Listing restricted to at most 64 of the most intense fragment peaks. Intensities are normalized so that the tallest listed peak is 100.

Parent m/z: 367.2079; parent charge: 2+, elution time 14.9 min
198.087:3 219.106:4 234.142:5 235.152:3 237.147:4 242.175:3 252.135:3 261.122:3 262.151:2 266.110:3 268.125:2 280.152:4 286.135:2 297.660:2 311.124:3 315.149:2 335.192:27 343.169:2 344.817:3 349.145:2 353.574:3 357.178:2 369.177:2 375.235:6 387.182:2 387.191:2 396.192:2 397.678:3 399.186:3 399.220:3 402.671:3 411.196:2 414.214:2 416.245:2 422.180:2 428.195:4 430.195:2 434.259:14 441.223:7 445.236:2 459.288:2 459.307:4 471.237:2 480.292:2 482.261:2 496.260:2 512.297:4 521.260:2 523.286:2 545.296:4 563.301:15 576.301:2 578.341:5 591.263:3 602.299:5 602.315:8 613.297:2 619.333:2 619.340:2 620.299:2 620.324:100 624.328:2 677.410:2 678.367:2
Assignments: y(2)+ = 234.142, y(3)+ = 335.192, int. GEVT = 387.182, b(4)+ = 399.220, y(4)-H2O+ = 416.245, y(4)+ = 434.259, b(5)-H2O+ = 482.261, y(5)-H2O+ = 545.296, y(5)+ = 563.301, y(6)-H2O+ = 602.315, y(6)+ = 620.324
Likeliest peptide: LGEVTSK - very strong, 99%
Chemical formula: C31H56N8O12 | Theoretical neutral mass: 732.4018 Da | Bond coverage: 5 of 6 | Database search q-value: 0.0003 | Protein: Elongation factor 2 (NEF87_001175, A0ABY6HN09) | Position in protein: 422-428 | Organism: Candidatus Lokiarchaeum

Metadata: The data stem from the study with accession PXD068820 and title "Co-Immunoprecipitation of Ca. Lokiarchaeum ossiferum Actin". The sample material stems from Candidatus Lokiarchaeum ossiferum. The protease here was trypsin. Spectrometer: timsTOF HT.